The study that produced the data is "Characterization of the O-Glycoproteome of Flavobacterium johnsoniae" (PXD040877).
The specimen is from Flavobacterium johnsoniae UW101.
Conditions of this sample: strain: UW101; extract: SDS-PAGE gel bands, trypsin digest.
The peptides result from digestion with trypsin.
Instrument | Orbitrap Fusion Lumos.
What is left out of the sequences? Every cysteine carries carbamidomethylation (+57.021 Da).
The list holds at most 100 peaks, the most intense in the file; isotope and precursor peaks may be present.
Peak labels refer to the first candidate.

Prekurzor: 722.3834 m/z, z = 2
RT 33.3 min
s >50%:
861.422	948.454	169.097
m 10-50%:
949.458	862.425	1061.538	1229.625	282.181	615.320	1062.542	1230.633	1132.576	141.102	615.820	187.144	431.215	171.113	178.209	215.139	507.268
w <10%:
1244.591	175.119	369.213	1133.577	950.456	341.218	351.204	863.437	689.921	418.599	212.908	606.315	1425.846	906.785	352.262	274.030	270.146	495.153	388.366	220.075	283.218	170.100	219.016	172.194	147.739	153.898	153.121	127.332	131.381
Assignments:
  175.119 y1 +R
  507.268 y4 +AFN
  861.422 y7 +PQE
  431.215 y7²⁺
  948.454 y8 +S
  1061.538 y9 +L
  1132.576 y10 +A
  1229.625 y11 +P
  615.320 y11²⁺
  215.139 b2 +LT
  606.315 y11-H2O²⁺
  187.144 a2
  141.102 internal-PA-CO
  169.097 internal-PA
  270.146 internal-TPA
  282.181 internal-PAL
  369.213 internal-PALS
  170.100 internal-PA isotope
  615.820 y11²⁺ isotope
  862.425 y7 isotope
  949.458 y8 isotope
  950.456 y8 2nd isotope
  1062.542 y9 isotope
  1133.577 y10 isotope
  1230.633 y11 isotope
Best candidate: LTPALSPQEAFNR [99%]
PTMs: none
Calculated monoisotopic mass: 1442.7518 Da
Mass error: +0.3 ppm
Explained intensity: 80%
Backbone bonds with an ion: 7 of 12
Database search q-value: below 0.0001
Taxon: Flavobacterium johnsoniae
Order not shown by the fragments: L1-T2, P7-E9, A10-N12